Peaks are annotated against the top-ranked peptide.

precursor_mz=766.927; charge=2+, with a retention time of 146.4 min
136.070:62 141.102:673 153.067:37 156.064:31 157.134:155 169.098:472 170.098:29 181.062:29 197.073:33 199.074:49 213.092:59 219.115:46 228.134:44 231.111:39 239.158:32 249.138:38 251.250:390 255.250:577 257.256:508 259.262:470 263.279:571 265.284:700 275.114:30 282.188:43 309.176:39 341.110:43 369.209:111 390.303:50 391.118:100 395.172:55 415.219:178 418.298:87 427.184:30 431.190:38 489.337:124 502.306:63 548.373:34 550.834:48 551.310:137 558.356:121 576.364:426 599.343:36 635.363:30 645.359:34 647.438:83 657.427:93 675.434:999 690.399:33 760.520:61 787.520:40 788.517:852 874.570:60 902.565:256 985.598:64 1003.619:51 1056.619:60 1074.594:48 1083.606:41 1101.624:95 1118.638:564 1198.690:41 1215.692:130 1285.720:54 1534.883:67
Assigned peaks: 390.303 a1; 415.219 y4; 418.298 b1; 489.337 b2; 548.373 a3; 558.356 b3-18; 576.364 b3; 647.438 a4; 657.427 b4-18; 675.434 b4; 760.520 a5; 788.517 b5; 874.570 a6; 902.565 b6; 985.598 b7-18; 1003.619 b7; 1101.624 b8-17; 1118.638 b8; 1215.692 b9
Proposed peptide: [TMTpro]-LASVLNTDPALD (prob. 99%)
Modified residues: a TMTpro tag on the N-terminus
Formula: C61[13C]7H114N14[15N]2O23
Theoretical neutral mass: 1531.8418 Da
Cleavages seen: 9 of 11
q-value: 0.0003
Observed mass: 1531.839 Da

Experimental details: Organism(s): Cricetulus griseus. Conditions of this sample: run type: fraction series; strain: CHO-K1 GS; material: cells; extract: tryptic peptides, high pH reversed-phase fraction; fraction: fraction 2. Digestion of the proteins employed trypsin. The peptides were measured on timsTOF Pro.